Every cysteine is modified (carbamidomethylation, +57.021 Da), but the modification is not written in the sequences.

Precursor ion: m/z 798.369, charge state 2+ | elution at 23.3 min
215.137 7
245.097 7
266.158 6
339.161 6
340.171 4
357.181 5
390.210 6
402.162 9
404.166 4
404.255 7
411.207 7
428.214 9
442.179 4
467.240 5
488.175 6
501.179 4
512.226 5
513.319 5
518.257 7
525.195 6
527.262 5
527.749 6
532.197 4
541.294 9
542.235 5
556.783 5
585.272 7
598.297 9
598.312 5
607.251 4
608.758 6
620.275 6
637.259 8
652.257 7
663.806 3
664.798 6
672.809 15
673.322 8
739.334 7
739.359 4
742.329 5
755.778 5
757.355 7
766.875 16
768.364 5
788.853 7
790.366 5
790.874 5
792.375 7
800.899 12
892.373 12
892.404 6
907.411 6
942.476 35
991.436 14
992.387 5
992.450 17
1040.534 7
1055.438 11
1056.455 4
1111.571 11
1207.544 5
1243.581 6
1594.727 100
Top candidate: EINAIYM(+15.99)M(+15.99)AHSGAR
Match probability: 90%
Explained intensity: 17%
Cleavages seen: 7 of 13
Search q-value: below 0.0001
Order not shown by the fragments: E1-N3, S11-R14
Marked peaks:
215.137 7 a2
245.097 7 ?
266.158 6 ?
339.161 6 b3-H2O
340.171 4 ?
357.181 5 b3
390.210 6 y4
402.162 9 ?
404.166 4 ?
404.255 7 ?
411.207 7 ?
428.214 9 b4
442.179 4 ?
467.240 5 ?
488.175 6 ?
501.179 4 ?
512.226 5 ?
513.319 5 ?
518.257 7 ?
525.195 6 ?
527.262 5 y5
527.749 6 ?
532.197 4 ?
541.294 9 b5
542.235 5 ?
556.783 5 ?
585.272 7 ?
598.297 9 ?
598.312 5 y6
607.251 4 ?
608.758 6 ?
620.275 6 y11 2+
637.259 8 ?
652.257 7 ?
663.806 3 ?
664.798 6 ?
672.809 15 ?
673.322 8 ?
739.334 7 ?
739.359 4 ?
742.329 5 ?
755.778 5 ?
757.355 7 ?
766.875 16 ?
768.364 5 ?
788.853 7 ?
790.366 5 ?
790.874 5 ?
792.375 7 ?
800.899 12 ?
892.373 12 y8
892.404 6 ?
907.411 6 ?
942.476 35 ?
991.436 14 y9-CH4SO
992.387 5 ?
992.450 17 ?
1040.534 7 ?
1055.438 11 y9
1056.455 4 ?
1111.571 11 ?
1207.544 5 ?
1243.581 6 ?
1594.727 100 ?

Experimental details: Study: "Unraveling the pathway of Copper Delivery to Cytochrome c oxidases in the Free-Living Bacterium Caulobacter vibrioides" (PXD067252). The sample was taken from Caulobacter vibrioides NA1000. The sample: strain: NA1000; material: whole cells. Cleavage enzyme: trypsin. MS instrument: timsTOF Pro.